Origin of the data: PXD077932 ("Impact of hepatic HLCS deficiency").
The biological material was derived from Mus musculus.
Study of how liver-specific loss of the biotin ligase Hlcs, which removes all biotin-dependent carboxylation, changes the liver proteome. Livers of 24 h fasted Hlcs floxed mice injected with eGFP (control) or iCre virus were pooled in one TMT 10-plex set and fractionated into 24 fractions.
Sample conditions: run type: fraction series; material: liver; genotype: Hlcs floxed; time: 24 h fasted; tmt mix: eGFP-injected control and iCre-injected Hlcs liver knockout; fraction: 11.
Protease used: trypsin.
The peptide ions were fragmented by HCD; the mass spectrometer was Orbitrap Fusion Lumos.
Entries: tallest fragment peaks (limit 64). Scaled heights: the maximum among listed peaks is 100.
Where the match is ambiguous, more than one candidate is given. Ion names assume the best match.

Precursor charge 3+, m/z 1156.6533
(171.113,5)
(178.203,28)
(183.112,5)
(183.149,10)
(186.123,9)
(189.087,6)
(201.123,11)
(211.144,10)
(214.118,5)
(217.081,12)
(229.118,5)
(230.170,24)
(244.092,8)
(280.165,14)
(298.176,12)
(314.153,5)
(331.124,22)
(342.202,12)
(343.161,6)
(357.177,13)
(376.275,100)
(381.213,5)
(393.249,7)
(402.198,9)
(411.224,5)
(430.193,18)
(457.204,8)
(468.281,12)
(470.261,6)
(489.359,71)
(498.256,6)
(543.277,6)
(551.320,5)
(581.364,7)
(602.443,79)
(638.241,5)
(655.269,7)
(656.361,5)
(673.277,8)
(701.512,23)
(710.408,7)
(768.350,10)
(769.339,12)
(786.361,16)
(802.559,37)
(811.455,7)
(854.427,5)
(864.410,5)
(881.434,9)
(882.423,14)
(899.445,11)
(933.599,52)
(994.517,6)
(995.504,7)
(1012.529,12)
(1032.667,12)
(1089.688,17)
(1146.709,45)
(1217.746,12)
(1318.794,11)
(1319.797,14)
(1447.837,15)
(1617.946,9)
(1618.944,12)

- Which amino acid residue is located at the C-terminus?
  K, that is, lysine.

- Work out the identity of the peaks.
  y1 +K[TMT6plex]: 376.275
y2 +I: 489.359
y3 +L: 602.443
y4 +V: 701.512
y5 +T: 802.559
y6 +M: 933.599
y7 +V: 1032.667
y8 +G: 1089.688
y9 +G: 1146.709
y10 +A: 1217.746
y11 +T: 1318.794
y12 +E: 1447.837
y14 +GI: 1617.946
b2 +SE: 217.081
b3 +N: 331.124
b4 +V: 430.193
b6 +QD: 673.277
b7 +L: 786.361
b8 +L: 899.445
b9 +L: 1012.529
b6-18: 655.269
b7-18: 768.350
b7-17: 769.339
b8-18: 881.434
b8-17: 882.423
b9-18: 994.517
b9-17: 995.504
a2: 189.087
a4: 402.198
LG internal: 171.113
VT-18 internal: 183.112
PL-28 internal: 183.149
NV-28 internal: 186.123
VT internal: 201.123
PL internal: 211.144
NV internal: 214.118
DL internal: 229.118
EN internal: 244.092
VTP-18 internal: 280.165
VTP internal: 298.176
DLL internal: 342.202
ENV internal: 343.161
QDL internal: 357.177
NVQD internal: 457.204
PLSLG internal: 468.281
QDLL internal: 470.261
PLSLGI internal: 581.364
cleaved tag: 230.170
y11 isotope: 1319.797
y14 isotope: 1618.944

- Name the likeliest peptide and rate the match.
    SENVQDLLLLDVTPLSLGIETAGGVMTVLIK[TMT6plex] (prob. 0.99)